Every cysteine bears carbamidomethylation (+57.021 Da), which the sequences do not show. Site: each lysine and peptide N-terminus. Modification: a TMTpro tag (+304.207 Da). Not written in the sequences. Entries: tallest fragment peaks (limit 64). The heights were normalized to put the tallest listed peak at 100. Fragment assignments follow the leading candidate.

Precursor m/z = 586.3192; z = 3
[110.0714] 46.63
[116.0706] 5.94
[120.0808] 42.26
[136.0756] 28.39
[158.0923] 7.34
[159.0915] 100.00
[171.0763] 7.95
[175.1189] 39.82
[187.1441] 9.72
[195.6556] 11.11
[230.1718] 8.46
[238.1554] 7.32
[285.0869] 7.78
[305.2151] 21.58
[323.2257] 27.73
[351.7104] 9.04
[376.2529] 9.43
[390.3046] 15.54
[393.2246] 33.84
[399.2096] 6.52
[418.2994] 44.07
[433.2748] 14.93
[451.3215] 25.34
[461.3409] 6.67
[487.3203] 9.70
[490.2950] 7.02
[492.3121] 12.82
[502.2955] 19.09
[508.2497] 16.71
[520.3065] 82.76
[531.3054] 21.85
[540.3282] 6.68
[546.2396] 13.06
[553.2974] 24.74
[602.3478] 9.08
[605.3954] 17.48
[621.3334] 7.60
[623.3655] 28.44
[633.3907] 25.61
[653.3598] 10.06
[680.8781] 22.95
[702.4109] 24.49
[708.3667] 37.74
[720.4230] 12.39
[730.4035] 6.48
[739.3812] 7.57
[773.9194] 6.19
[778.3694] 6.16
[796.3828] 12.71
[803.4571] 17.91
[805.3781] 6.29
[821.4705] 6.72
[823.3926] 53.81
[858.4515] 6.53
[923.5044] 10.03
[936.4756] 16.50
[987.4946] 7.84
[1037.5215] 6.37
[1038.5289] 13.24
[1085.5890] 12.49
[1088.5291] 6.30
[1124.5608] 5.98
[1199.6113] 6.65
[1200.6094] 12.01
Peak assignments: y1+ +R 175.1189; y3+ +FA 393.2246; y4+ +D 508.2497; y5+ +L 621.3334; y6+ +S 708.3667; y7+ +D 823.3926; y8+ +L 936.4756; y9+ +T 1037.5215; y10+ +S 1124.5608; b1+ +A 376.2529; b2+ +G 433.2748; b3+ +S 520.3065; b4+ +I 633.3907; b5+ +S 720.4230; b6+ +T 821.4705; y1-NH3+ 158.0923; y7-H2O+ 805.3781; b3-H2O+ 502.2955; b5-H2O+ 702.4109; b6-H2O+ 803.4571; a3+ 492.3121; a4+ 605.3954; Imm-F 120.0808; intact tag 305.2151
Best hit: AGSISTLDSLDFAR (99%)
Modifications: only the fixed ones
Theoretical neutral mass: 1755.9328 Da
Error: +1.7 ppm
Protein match: RAB11-binding protein RELCH (RELCH, Q9P260)
Location: 178-191
Order not fixed by the main ion series: F12-A13

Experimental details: This sample is of Homo sapiens origin. Sample conditions: material: cells. Proteins were proteolysed with trypsin. Dissociation method: HCD.